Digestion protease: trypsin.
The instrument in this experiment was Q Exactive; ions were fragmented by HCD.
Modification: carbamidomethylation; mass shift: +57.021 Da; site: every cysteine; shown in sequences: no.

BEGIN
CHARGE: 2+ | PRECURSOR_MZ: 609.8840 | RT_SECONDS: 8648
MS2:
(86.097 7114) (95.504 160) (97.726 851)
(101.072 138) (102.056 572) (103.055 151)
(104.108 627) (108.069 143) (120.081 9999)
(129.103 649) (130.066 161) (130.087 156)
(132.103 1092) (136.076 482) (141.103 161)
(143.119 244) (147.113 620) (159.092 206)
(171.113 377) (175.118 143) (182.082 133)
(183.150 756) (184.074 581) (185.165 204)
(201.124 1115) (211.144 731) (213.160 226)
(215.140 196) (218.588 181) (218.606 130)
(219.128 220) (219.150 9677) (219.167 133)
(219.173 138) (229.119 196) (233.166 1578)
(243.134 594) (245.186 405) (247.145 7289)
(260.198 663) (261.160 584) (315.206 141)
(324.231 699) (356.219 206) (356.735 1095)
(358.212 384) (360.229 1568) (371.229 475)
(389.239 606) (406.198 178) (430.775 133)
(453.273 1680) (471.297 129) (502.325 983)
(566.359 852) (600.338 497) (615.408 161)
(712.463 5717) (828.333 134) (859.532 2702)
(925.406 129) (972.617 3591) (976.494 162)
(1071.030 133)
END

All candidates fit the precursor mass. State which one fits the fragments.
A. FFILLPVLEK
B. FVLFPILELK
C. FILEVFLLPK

Option: B; peptide: FVLFPILELK. Matching b and y ions: 2 for A, 11 for B and 2 for C.

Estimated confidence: 0.99
Interpreted peaks:
120.08: Imm-F
219.15: a2
247.15: b2
86.10: Imm-L/I
712.46: y6
972.62: y8
859.53: y7
453.27: internal-PILE
233.17: internal-LF-CO
360.23: b3
356.74: y6++
502.33: y4
566.36: internal-PILEL
183.15: internal-PI-CO
211.14: internal-PI
324.23: internal-PIL
260.20: y2
129.10: y1-H2O
147.11: y1
389.24: y3
243.13: internal-LE
261.16: internal-LF
102.06: Imm-E
371.23: y3-H2O
358.21: internal-LFP
213.16: internal-VL
356.22: internal-ILE
185.17: internal-VL-CO
215.14: internal-LE-CO
615.41: y5
130.09: y1-NH3
471.30: internal-LFPI